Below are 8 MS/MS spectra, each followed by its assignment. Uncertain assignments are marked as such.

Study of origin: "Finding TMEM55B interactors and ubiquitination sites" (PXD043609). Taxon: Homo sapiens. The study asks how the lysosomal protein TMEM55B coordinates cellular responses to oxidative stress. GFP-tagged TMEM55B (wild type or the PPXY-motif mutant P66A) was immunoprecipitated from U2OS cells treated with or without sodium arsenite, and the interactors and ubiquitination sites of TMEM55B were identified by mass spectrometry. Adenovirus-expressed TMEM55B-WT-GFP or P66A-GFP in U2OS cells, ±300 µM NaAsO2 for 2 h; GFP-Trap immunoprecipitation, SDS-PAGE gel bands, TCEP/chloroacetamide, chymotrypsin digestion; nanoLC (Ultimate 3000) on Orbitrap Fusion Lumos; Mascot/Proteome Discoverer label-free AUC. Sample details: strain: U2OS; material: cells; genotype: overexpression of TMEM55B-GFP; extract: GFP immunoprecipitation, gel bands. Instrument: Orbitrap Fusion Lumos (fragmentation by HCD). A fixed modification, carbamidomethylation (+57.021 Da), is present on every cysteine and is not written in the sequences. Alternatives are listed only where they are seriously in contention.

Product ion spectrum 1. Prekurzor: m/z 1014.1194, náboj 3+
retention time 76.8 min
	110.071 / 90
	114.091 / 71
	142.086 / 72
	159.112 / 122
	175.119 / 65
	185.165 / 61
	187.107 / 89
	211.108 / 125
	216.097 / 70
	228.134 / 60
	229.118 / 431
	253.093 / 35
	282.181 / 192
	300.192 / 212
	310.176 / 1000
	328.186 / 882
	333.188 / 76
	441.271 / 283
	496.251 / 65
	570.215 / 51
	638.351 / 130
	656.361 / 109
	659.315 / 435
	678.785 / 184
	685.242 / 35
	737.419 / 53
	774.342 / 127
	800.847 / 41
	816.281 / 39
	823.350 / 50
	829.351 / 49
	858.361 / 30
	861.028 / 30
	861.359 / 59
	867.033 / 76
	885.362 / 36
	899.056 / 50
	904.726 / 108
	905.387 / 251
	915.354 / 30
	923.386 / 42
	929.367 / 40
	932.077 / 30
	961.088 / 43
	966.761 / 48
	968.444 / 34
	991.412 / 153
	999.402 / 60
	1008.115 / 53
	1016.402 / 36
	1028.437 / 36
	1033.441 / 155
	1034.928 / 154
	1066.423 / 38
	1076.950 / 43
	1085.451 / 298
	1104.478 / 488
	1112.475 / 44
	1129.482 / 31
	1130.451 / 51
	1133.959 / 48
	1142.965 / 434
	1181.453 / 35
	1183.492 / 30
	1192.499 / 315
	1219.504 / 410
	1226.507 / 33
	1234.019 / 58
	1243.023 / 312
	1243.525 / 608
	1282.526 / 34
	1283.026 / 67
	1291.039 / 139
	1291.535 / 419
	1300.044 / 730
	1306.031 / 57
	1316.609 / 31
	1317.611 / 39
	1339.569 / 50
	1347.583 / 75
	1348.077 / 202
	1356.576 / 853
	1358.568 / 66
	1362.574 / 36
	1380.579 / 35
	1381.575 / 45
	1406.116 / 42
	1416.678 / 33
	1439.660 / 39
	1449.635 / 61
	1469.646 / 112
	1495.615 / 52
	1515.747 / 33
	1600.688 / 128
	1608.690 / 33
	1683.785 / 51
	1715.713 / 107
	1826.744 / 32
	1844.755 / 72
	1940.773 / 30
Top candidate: unassigned

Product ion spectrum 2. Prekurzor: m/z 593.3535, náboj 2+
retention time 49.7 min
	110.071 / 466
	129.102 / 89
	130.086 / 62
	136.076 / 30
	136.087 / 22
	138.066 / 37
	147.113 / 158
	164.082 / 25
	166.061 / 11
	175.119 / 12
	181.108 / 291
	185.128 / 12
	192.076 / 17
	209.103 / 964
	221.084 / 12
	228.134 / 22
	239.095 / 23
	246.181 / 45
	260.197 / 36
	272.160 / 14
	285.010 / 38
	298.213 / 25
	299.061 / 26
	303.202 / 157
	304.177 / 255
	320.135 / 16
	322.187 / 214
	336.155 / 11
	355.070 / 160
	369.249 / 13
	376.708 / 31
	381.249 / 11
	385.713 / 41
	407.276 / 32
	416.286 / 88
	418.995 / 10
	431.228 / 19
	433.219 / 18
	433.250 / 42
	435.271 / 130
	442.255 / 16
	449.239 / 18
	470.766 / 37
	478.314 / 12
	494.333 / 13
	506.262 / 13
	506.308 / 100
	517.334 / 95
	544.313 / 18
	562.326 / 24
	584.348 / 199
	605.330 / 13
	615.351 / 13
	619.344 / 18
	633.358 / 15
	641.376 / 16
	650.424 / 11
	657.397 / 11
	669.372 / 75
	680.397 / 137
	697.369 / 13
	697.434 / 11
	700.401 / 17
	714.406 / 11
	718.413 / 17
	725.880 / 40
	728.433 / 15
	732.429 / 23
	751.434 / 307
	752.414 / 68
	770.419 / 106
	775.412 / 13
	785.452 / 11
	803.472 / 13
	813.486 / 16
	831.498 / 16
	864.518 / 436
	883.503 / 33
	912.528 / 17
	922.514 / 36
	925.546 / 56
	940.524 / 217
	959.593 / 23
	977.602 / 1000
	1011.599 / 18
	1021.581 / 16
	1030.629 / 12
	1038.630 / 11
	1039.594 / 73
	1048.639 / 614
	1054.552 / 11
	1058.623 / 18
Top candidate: ALHIKFTDIK
ID confidence: uncertain
What each peak is: y1 = 147.113 | y2 = 260.197 | y6 = 751.434 | y7 = 864.518 | b2 = 185.128 | b3 = 322.187 | b4 = 435.271 | b9 = 1039.594 | y1-H2O = 129.102 | y1-NH3 = 130.086 | y5-H2O = 605.330 | b3-H2O = 304.177 | b9-H2O = 1021.581 | a4 = 407.276 | a9 = 1011.599 | precursor-H2O²⁺ = 584.348 | imm. H = 110.071

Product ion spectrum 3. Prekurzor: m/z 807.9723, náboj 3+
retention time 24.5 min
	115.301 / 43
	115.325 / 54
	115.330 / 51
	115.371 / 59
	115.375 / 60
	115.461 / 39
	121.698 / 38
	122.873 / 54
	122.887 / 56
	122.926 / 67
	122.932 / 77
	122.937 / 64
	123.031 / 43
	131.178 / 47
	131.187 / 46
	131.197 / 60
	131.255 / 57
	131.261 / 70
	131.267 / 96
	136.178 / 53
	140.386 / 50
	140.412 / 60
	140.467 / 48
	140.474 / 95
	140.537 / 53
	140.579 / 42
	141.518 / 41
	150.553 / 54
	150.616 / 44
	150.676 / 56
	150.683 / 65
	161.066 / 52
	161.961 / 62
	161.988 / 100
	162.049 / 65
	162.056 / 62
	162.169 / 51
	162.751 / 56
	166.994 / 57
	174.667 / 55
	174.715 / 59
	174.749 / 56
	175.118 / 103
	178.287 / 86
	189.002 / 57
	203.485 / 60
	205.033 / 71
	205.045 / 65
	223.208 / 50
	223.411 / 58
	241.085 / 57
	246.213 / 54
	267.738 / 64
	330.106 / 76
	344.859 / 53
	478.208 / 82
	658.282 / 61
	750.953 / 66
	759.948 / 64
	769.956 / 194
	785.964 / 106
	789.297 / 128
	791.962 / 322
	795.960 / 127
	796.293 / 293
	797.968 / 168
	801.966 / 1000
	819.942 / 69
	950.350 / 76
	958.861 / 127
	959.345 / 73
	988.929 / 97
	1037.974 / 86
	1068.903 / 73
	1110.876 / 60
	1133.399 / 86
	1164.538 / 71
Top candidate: no peptide assigned

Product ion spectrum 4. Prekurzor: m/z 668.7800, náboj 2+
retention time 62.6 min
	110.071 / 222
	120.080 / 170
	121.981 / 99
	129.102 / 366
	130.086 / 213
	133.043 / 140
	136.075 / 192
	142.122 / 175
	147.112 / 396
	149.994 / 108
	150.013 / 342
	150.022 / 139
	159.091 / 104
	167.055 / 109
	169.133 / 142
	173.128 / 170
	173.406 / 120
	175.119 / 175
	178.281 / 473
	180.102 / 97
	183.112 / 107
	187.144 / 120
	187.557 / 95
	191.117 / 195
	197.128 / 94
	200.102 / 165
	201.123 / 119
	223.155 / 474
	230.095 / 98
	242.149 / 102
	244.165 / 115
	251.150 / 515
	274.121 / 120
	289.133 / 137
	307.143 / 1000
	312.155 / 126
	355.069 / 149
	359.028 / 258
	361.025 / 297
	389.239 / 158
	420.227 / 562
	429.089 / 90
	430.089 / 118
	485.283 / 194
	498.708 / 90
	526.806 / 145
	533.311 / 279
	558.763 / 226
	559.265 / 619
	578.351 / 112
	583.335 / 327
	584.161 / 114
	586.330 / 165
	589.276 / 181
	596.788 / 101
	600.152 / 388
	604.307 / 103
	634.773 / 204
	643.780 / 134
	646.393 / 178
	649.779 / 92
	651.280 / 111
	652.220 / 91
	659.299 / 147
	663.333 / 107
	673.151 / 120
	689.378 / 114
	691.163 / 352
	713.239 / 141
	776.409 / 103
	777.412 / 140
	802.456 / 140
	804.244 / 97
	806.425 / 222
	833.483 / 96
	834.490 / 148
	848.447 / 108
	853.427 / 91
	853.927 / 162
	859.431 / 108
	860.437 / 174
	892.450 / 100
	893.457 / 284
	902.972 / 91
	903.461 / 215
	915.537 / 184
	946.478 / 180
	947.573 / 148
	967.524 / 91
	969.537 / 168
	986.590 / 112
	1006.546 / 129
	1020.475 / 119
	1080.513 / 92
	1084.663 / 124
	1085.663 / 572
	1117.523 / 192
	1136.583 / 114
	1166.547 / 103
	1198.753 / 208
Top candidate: unidentified

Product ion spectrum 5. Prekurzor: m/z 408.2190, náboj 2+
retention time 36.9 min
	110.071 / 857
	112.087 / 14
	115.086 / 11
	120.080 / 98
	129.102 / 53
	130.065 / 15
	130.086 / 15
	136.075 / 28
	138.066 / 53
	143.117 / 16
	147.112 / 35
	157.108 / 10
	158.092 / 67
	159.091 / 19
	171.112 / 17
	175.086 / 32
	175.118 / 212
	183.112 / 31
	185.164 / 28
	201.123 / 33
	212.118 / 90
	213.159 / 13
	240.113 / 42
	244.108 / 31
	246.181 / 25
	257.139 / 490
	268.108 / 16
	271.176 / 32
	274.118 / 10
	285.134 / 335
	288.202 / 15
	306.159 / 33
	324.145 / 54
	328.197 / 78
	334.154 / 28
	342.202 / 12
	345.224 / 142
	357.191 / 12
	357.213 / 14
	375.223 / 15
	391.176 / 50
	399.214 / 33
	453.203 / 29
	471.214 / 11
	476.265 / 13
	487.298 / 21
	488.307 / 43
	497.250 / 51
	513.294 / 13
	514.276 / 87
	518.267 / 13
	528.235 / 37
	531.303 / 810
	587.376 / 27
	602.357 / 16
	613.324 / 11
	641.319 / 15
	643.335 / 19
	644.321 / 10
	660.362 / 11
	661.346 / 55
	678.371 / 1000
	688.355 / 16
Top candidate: no reliable match

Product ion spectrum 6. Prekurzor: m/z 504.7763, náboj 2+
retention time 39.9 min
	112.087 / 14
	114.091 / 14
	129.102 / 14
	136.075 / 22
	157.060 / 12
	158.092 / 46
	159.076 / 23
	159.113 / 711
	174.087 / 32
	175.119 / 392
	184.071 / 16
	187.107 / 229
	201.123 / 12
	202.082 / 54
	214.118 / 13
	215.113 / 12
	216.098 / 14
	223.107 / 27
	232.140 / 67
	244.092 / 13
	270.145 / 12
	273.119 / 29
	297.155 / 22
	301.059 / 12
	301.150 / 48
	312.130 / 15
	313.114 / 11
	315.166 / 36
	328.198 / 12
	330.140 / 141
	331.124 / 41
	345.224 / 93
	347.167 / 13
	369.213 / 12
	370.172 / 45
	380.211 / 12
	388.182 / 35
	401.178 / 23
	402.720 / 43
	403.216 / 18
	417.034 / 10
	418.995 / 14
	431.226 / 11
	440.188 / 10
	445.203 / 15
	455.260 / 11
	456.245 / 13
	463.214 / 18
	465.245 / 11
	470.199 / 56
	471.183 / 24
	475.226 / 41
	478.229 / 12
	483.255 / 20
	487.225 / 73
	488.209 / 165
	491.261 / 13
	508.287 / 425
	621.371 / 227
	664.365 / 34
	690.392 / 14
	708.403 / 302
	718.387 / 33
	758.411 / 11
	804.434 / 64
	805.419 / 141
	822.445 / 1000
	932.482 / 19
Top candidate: no confident match

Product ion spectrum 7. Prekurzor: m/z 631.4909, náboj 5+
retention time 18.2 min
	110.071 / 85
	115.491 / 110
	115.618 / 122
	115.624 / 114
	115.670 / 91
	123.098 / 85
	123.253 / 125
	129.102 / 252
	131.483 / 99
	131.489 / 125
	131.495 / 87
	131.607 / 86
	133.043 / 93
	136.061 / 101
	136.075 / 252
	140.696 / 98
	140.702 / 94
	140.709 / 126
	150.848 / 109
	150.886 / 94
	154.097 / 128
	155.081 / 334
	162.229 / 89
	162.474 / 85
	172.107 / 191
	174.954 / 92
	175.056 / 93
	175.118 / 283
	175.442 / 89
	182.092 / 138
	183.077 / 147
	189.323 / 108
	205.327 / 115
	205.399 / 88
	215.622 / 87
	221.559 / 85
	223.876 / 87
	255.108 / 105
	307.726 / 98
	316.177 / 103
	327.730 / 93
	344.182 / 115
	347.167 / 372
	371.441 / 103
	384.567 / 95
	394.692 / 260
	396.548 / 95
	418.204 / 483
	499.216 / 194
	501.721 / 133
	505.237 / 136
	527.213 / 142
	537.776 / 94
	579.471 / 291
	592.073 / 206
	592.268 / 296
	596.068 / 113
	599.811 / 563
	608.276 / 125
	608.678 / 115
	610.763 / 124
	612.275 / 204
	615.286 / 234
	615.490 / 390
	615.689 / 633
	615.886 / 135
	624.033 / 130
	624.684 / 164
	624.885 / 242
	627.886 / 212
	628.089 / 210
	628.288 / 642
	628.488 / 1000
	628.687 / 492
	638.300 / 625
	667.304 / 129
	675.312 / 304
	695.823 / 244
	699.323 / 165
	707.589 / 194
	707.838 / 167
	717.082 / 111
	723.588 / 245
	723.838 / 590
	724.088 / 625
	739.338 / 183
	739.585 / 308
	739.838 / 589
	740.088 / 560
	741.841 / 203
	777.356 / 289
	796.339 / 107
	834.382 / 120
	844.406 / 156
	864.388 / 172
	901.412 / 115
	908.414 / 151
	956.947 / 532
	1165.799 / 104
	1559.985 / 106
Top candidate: no reliable match

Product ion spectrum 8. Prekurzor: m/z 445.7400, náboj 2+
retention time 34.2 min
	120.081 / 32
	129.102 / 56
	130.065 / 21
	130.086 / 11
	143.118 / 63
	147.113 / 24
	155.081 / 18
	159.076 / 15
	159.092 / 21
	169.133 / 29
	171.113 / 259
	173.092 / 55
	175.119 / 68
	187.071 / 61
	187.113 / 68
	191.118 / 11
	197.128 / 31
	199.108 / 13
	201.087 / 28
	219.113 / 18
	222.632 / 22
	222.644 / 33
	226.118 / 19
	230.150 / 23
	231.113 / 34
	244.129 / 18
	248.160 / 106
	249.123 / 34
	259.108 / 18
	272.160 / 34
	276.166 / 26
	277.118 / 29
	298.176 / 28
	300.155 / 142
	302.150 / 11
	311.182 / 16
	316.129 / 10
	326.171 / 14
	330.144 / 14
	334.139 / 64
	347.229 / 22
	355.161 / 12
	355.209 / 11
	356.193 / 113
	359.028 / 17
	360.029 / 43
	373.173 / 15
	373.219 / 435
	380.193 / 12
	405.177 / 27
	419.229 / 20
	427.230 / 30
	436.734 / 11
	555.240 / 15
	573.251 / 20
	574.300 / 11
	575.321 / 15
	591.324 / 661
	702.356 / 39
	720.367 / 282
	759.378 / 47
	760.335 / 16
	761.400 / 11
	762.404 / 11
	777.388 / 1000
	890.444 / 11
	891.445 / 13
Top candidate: LGTQGWTK
ID confidence: favoured
What each peak is: y1 = 147.113 | y2 = 248.160 | y6 = 720.367 | y7 = 777.388 | b2 = 171.113 | b3 = 272.160 | y1-H2O = 129.102 | y1-NH3 = 130.086 | y2-H2O = 230.150 | y6-H2O = 702.356 | y7-H2O = 759.378 | y7-H2O²⁺ = 380.193 | a2 = 143.118 | precursor-H2O²⁺ = 436.734 | GT internal = 159.076 | imm. W = 159.092